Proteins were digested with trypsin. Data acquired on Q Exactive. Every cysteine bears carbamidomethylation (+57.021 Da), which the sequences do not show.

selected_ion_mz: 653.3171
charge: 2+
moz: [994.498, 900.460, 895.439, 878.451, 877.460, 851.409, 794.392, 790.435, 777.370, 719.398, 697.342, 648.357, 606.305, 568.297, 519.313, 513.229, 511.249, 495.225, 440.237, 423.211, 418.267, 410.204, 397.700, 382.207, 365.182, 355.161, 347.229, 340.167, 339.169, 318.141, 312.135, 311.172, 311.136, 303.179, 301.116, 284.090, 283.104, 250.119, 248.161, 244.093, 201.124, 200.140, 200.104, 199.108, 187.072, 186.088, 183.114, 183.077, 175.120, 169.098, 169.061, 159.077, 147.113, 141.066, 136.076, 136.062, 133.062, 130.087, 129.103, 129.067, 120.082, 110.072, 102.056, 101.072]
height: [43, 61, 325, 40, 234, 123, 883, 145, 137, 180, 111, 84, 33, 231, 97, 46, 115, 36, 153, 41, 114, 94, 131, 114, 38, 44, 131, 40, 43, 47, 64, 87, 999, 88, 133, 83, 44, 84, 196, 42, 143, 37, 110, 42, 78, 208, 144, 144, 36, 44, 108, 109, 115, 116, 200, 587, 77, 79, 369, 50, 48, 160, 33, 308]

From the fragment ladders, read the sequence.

For the precursor at m/z 653.3171 in charge state 2+, the neutral mass is 1304.620 Da.

Reading the y ions from the C-terminus, with water plus a proton (19.018) as the start:
y1 147.113: +128.095 = K
y2 248.161: +101.048 = T
y3 347.229: +99.068 = V
y4 418.267: +71.038 = A
y5 519.313: +101.046 = T
y6 648.357: +129.044 = E
y7 719.398: +71.041 = A
y8 790.435: +71.037 = A
y9 877.460: +87.025 = S
The last y ion falls 428.17 short of MH+, which corresponds to a gap of unknown composition

The b series is read from the N-terminus and starts from a proton (1.007):
b2 186.088: +185.081 = tentatively A + N, or G + Q, order unknown
b3 301.116: +115.028 = D

The complement of y 877.460 lies 128.06 from b 301.116: Q

That gives {185.081}DQSAAETAVTK; these steps do not settle the rest.

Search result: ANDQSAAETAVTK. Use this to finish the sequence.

AN accounts for the 185.081 gap (calc. 185.080).
Whole peptide: calculated 1304.621 Da, measured 1304.620.

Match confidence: 0.99
Annotated peaks: 147.11 y1; 248.16 y2; 347.23 y3; 418.27 y4; 519.31 y5; 648.36 y6; 719.40 y7; 790.44 y8; 877.46 y9; 186.09 b2; 301.12 b3; 129.10 y1-H2O; 130.09 y1-NH3; 169.06 b2-NH3; 283.10 b3-H2O; 284.09 b3-NH3; 101.07 imm. Q; 102.06 imm. E